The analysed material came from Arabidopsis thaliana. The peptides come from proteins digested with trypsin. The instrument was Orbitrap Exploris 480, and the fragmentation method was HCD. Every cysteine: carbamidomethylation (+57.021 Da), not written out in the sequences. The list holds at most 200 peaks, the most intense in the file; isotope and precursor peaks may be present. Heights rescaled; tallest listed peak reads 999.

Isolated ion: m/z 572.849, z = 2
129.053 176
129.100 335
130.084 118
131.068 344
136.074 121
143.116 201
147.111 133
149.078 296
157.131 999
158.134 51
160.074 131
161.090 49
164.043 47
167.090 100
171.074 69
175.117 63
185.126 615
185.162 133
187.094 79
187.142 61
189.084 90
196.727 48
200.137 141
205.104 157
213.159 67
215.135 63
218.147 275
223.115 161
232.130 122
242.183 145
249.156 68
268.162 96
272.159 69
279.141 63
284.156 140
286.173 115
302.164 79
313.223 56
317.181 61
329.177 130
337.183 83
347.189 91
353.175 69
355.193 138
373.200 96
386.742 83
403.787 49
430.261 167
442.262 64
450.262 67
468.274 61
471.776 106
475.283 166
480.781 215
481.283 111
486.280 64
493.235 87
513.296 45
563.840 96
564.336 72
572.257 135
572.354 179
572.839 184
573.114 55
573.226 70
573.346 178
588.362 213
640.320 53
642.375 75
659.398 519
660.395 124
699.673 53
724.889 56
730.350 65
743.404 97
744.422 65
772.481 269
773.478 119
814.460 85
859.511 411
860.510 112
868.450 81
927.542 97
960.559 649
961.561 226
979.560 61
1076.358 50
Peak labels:
147.11 y1
218.15 y2
347.19 y3
475.28 y4
588.36 y5
659.40 y6
772.48 y7
386.74 y7++
859.51 y8
430.26 y8++
960.56 y9
480.78 y9++
185.13 b2
286.17 b3
373.20 b4
486.28 b5
927.54 b9
129.10 y1-H2O
130.08 y1-NH3
200.14 y2-H2O
329.18 y3-H2O
642.38 y6-NH3
471.78 y9-H2O++
268.16 b3-H2O
355.19 b4-H2O
468.27 b5-H2O
157.13 a2
563.84 p-H2O++
572.84 p++
161.09 TS-CO internal
171.07 TS-H2O internal
187.14 LT-CO internal
189.08 TS internal
215.14 LT internal
242.18 LK internal
272.16 SLA internal
442.26 ALKE internal
158.13 a2 M+1
481.28 y9++ M+1
564.34 p-H2O++ M+1
573.35 p++ M+1
660.40 y6 M+1
773.48 y7 M+1
860.51 y8 M+1
961.56 y9 M+1
Top hit: ALTSLALKEAK (99%)
Matched intensity: 66%; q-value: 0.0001; Measured neutral mass: 1143.683 Da; Order taken from the database: A1-L2